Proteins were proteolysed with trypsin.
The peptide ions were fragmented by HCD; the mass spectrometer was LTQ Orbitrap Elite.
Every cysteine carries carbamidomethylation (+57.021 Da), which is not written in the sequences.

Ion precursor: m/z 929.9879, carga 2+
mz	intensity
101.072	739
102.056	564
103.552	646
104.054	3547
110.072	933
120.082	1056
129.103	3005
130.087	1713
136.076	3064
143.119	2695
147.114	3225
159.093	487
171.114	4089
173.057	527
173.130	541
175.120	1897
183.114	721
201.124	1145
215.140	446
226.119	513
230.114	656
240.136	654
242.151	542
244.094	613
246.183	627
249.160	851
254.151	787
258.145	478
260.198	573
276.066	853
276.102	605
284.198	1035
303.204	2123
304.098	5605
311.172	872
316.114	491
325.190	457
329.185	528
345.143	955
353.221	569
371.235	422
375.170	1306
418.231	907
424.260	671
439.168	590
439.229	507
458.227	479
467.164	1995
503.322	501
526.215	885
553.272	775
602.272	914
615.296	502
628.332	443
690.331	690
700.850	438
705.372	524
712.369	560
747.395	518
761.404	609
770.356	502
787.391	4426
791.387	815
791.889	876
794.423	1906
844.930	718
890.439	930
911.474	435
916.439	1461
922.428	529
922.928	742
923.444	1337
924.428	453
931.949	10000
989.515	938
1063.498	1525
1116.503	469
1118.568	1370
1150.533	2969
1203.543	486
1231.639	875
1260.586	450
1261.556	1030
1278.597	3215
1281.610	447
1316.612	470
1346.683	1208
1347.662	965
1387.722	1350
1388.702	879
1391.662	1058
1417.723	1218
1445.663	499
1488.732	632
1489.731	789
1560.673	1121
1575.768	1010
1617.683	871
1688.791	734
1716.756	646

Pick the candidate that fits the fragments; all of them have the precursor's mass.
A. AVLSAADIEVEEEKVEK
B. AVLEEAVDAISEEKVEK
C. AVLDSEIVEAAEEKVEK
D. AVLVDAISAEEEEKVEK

The answer is A, AVLSAADIEVEEEKVEK. Match counts for b and y ions: 16 for A, 7 for B, 8 for C and 8 for D.

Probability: 99%
Interpreted peaks: y1 147.114 | y4 503.322 | y6 761.404 | y7 890.439 | y8 989.515 | y9 1118.568 | y10 1231.639 | y11 1346.683 | y12 1417.723 | y13 1488.732 | y14 1575.768 | y15++ 844.930 | b2 171.114 | b3 284.198 | b4 371.235 | b7 628.332 | y1-H2O 129.103 | y1-NH3 130.087 | y2-H2O 258.145 | y12-NH3++ 700.850 | b4-H2O 353.221 | b5-H2O 424.260 | a2 143.119 | int(SAA) 230.114 | int(SAAD) 345.143 | E immonium 102.056 | y13 M+1 1489.731